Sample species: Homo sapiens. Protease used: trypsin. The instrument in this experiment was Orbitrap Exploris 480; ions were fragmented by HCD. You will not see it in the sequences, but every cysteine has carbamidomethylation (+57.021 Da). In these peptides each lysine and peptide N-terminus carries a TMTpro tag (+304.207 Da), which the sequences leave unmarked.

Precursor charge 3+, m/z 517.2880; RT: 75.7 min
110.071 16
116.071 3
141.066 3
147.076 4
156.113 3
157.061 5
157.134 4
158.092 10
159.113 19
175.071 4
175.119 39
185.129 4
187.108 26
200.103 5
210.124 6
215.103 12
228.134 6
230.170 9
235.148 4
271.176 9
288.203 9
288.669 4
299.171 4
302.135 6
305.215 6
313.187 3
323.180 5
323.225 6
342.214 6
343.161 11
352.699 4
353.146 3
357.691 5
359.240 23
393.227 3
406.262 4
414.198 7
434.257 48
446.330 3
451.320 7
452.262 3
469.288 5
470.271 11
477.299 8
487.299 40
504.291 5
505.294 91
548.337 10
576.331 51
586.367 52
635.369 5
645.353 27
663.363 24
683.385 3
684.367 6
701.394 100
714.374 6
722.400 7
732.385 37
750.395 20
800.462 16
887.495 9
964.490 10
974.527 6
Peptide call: EAASSVDVQALR
Confidence in the match: 99%
Modified residues: only the fixed ones
Explained intensity: 89%
Protein: Xin actin-binding repeat-containing protein 1 (XIRP1, Q702N8)
Neutral mass: 1548.842 Da
Residues the ladder does not order: none
Peaks accounted for:
110.071 16 ?
116.071 3 ?
141.066 3 ?
147.076 4 int SS-28
156.113 3 ?
157.061 5 int SS-18
157.134 4 int AL-28
158.092 10 y1-17
159.113 19 int SV-28
175.071 4 int SS
175.119 39 y1
185.129 4 int AL
187.108 26 int SV
200.103 5 int QA
210.124 6 ?
215.103 12 int VD
228.134 6 int VQ
230.170 9 ?
235.148 4 ?
271.176 9 y2-17
288.203 9 y2
288.669 4 ?
299.171 4 int VQA
302.135 6 int SVD
305.215 6 whole tag
313.187 3 int QAL
323.180 5 ?
323.225 6 ?
342.214 6 y3-17
343.161 11 int DVQ
352.699 4 ?
353.146 3 ?
357.691 5 ?
359.240 23 y3
393.227 3 ?
406.262 4 a1
414.198 7 int DVQA
434.257 48 b1
446.330 3 ?
451.320 7 ?
452.262 3 ?
469.288 5 y4-18
470.271 11 y4-17
477.299 8 a2
487.299 40 y4
504.291 5 ?
505.294 91 b2
548.337 10 a3
576.331 51 b3
586.367 52 y5
635.369 5 a4
645.353 27 b4-18
663.363 24 b4
683.385 3 y6-18
684.367 6 y6-17
701.394 100 y6
714.374 6 ?
722.400 7 a5
732.385 37 b5-18
750.395 20 b5
800.462 16 y7
887.495 9 y8
964.490 10 b7
974.527 6 y9